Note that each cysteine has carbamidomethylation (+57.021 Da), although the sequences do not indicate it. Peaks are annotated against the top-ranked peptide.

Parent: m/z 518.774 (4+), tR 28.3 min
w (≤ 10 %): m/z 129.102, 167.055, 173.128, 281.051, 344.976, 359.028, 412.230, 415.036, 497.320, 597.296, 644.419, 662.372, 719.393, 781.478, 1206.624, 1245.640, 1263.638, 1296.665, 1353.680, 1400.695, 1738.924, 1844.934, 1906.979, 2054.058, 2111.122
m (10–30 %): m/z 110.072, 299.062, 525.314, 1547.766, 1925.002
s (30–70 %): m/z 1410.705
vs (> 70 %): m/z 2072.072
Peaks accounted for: 110.072 -> imm H; 412.230 -> b4; 497.320 -> a5; 525.314 -> b5; 597.296 -> y5; 662.372 -> b6; 719.393 -> b7; 1296.665 -> y13; 1353.680 -> y14; 1410.705 -> y15; 1547.766 -> y16; 1844.934 -> y19; 1906.979 -> b20; 2072.072 -> parent
ID: RAPSIHGGSGGRGVSVSSTRF
Confidence: highly likely, 90%
Molecular formula: C86H142N32O28; Monoisotopic mass: 2071.0671 Da; Share of listed intensity explained: 78%; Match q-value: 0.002; Protein match: Keratin, type I cytoskeletal 19 (Krt19, P19001); Protein's organism: Mus musculus; Observed mass: 2071.067 Da

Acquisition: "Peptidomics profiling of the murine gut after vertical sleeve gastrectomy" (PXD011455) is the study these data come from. The biological material was derived from Mus musculus. Sample conditions: extract: 80% acetonitrile supernatant, HLB solid phase extraction, reduced and alkylated peptides. The peptides were measured without protease digestion. Which instrument? Q Exactive.